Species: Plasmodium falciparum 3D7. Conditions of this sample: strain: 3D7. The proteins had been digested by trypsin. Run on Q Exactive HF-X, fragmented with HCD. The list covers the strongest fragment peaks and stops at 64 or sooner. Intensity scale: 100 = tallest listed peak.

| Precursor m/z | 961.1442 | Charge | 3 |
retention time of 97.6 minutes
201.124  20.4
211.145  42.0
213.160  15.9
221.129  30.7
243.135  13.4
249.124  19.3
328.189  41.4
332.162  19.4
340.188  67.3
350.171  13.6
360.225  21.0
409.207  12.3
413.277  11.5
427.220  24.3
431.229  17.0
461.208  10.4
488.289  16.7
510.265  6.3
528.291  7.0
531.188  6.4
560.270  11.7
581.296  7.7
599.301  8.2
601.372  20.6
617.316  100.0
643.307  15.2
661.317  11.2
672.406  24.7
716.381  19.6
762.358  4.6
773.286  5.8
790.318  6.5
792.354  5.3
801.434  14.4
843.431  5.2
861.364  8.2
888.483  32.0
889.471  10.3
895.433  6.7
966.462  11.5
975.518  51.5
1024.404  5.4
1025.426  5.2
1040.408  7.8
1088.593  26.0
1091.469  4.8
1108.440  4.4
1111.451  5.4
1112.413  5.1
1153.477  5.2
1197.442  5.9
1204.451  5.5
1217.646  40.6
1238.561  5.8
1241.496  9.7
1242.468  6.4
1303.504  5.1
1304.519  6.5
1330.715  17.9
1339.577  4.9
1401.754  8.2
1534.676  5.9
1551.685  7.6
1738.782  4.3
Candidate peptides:
1) IVDISYGGDNGFNQAIELSSEALQNVK | 99%
Modifications: none | Elemental formula: C125H197N33O45 | Theoretical neutral mass: 2880.4141 Da | Mass error: -1.2 ppm | Matched intensity: 35% | Cleavages seen: 14 of 26 | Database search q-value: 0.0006 | Protein: Eukaryotic peptide chain release factor subunit 1 (PF3D7_0212300, O96203) | Organism: Plasmodium falciparum | Observed mass: 2880.411 Da | Residues the ladder does not order: I1-V2, I4-F12, N13-Q14, N25-K27
Ion assignments:
201.124  20.4 ?
211.145  42.0 ?
213.160  15.9 b2
221.129  30.7 ?
243.135  13.4 ?
249.124  19.3 ?
328.189  41.4 b3
332.162  19.4 ?
340.188  67.3 ?
350.171  13.6 ?
360.225  21.0 y3
409.207  12.3 ?
413.277  11.5 ?
427.220  24.3 ?
431.229  17.0 ?
461.208  10.4 ?
488.289  16.7 y4
510.265  6.3 ?
528.291  7.0 ?
531.188  6.4 ?
560.270  11.7 ?
581.296  7.7 ?
599.301  8.2 ?
601.372  20.6 y5
617.316  100.0 ?
643.307  15.2 ?
661.317  11.2 ?
672.406  24.7 y6
716.381  19.6 ?
762.358  4.6 ?
773.286  5.8 ?
790.318  6.5 ?
792.354  5.3 ?
801.434  14.4 y7
843.431  5.2 ?
861.364  8.2 ?
888.483  32.0 y8
889.471  10.3 ?
895.433  6.7 ?
966.462  11.5 ?
975.518  51.5 y9
1024.404  5.4 ?
1025.426  5.2 ?
1040.408  7.8 ?
1088.593  26.0 y10
1091.469  4.8 ?
1108.440  4.4 ?
1111.451  5.4 ?
1112.413  5.1 ?
1153.477  5.2 ?
1197.442  5.9 ?
1204.451  5.5 ?
1217.646  40.6 y11
1238.561  5.8 b12
1241.496  9.7 ?
1242.468  6.4 ?
1303.504  5.1 ?
1304.519  6.5 ?
1330.715  17.9 y12
1339.577  4.9 ?
1401.754  8.2 y13
1534.676  5.9 b15-NH3
1551.685  7.6 b15
1738.782  4.3 ?